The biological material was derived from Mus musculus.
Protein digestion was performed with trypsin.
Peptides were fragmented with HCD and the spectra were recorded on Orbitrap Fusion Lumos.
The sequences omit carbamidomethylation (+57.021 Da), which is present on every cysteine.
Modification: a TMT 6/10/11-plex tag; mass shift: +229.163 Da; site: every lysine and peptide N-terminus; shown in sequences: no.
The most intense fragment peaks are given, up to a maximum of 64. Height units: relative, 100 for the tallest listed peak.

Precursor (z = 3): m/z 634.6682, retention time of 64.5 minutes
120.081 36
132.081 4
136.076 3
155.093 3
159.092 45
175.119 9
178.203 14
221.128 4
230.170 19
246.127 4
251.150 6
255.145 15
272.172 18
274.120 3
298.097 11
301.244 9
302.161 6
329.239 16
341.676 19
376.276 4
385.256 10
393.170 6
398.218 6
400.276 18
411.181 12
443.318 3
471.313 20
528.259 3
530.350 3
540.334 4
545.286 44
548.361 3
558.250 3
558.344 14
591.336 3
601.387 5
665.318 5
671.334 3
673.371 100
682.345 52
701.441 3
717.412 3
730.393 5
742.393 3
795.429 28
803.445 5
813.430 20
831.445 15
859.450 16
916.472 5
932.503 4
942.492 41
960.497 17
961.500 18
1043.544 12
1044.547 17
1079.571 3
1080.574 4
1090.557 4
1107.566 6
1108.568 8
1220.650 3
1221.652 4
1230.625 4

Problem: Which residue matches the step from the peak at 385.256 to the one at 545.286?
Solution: gap=160.030; residue=cysteine (C) with carbamidomethylation; residue mass=160.031

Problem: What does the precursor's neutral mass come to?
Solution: 1900.983 Da, where the mass equals 3 times (m/z − 1.00728).

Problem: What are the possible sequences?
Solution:
1) VAASDWTFLHCLPR | 99%

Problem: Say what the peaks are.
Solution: 120.08 is F immonium; 159.09 is W immonium; 175.12 is y1; 230.17 is tag ion; 246.13 is CL-CO internal; 251.15 is LH internal; 255.15 is y2-NH3; 272.17 is y2; 274.12 is CL internal; 298.10 is HC internal; 301.24 is a1; 329.24 is b1; 341.68 is y5(2+); 385.26 is y3; 398.22 is y6(2+); 400.28 is b2; 411.18 is LHC internal; 443.32 is a3; 471.31 is b3; 528.26 is y4-NH3; 530.35 is a4; 540.33 is b4-H2O; 545.29 is y4; 558.25 is FLHC internal; 558.34 is b4; 665.32 is y5-NH3; 673.37 is b5; 682.35 is y5; 795.43 is y6; 859.45 is b6; 932.50 is a7; 942.49 is y7; 960.50 is b7; 961.50 is b7+i; 1043.54 is y8; 1079.57 is a8; 1080.57 is a8+i; 1107.57 is b8; 1108.57 is b8+i; 1220.65 is b9; 1221.65 is b9+i

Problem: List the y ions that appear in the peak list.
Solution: y1, y2, y3, y4, y5, y6, y7 and y8.